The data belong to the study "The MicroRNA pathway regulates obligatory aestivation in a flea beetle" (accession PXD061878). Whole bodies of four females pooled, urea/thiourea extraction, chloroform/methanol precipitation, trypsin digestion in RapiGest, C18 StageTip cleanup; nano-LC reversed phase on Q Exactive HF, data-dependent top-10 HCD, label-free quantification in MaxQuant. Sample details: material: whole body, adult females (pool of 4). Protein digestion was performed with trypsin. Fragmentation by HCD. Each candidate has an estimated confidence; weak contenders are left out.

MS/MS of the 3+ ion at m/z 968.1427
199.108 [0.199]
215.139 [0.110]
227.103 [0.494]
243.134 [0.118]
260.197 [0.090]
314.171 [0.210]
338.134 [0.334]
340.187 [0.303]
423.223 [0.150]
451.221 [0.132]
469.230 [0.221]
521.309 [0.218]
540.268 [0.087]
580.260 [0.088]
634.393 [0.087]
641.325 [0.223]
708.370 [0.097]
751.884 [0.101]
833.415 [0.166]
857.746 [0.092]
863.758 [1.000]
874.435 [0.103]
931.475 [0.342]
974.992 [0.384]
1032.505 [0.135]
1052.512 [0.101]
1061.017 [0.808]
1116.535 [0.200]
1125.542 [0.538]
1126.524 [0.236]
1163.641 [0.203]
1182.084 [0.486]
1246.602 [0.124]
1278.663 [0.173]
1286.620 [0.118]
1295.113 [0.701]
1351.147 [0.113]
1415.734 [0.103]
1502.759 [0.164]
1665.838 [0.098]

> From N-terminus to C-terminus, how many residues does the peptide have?
The peptide is 27 residues long.

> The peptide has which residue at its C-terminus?
K = lysine.

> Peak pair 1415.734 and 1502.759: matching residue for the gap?
Observed difference: 87.025. Matching residue: serine (S). Residue mass: 87.032.

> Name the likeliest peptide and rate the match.
AIEPELEGDSPVYSHDGSTNGLINFIK (prob. 0.99)

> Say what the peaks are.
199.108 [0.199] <internal-EP-CO>
215.139 [0.110] <internal-IE-CO>
227.103 [0.494] <internal-EP>
243.134 [0.118] <internal-IE>
260.197 [0.090] <y2>
314.171 [0.210] <b3>
338.134 [0.334] <?>
340.187 [0.303] <internal-IEP>
423.223 [0.150] <?>
451.221 [0.132] <?>
469.230 [0.221] <internal-IEPE>
521.309 [0.218] <y4>
540.268 [0.087] <b5>
580.260 [0.088] <?>
634.393 [0.087] <y5>
641.325 [0.223] <?>
708.370 [0.097] <y13++>
751.884 [0.101] <y14++>
833.415 [0.166] <y15++>
857.746 [0.092] <?>
863.758 [1.000] <y24+++>
874.435 [0.103] <y16-NH3++>
931.475 [0.342] <y17++>
974.992 [0.384] <y18++>
1032.505 [0.135] <y19++>
1052.512 [0.101] <y20-NH3++>
1061.017 [0.808] <y20++>
1116.535 [0.200] <y21-H2O++>
1125.542 [0.538] <y21++>
1126.524 [0.236] <?>
1163.641 [0.203] <y11>
1182.084 [0.486] <y22++>
1246.602 [0.124] <y23++>
1278.663 [0.173] <y12>
1286.620 [0.118] <y24-NH3++>
1295.113 [0.701] <?>
1351.147 [0.113] <y25-NH3++>
1415.734 [0.103] <y13>
1502.759 [0.164] <y14>
1665.838 [0.098] <y15>